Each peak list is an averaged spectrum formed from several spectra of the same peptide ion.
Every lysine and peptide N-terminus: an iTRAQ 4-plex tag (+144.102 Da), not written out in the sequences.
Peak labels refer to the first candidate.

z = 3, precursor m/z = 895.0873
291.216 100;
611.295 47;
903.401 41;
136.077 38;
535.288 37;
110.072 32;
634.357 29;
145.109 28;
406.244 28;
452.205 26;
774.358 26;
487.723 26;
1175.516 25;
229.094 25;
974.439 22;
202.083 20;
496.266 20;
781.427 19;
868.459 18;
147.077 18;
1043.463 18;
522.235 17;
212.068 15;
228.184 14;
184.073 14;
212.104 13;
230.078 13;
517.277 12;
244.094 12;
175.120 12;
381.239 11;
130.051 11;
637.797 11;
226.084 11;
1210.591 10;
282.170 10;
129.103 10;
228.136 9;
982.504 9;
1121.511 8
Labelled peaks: y1 291.22 | y2 406.24 | y3 535.29 | y4 634.36 | y5 781.43 | y6 868.46 | y7 982.50 | y9 1210.59 | b1 282.17 | b2 381.24 | b3 496.27 | b4 611.30 | b5 774.36 | b6 903.40 | b6++ 452.21 | b7 974.44 | b7++ 487.72 | b9 1175.52 | b10++ 637.80 | y3-H2O 517.28 | b8-H2O 1043.46 | b8-H2O++ 522.24 | int(SN-H2O) 184.07 | int(SN) 202.08 | int(NN) 229.09 | imm H 110.07 | imm Y 136.08 | intact tag 145.11
Ranked matches: {"HVDDYEASNVAQNNNSFVEDK": "near certain, 99%"}
Modifications: only the fixed ones
Chemical formula: C108[13C]6H171N31[15N]2O42
Bonds covered: 17 of 20

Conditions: Sampled organism(s): Plasmodium falciparum. Frag. method: HCD.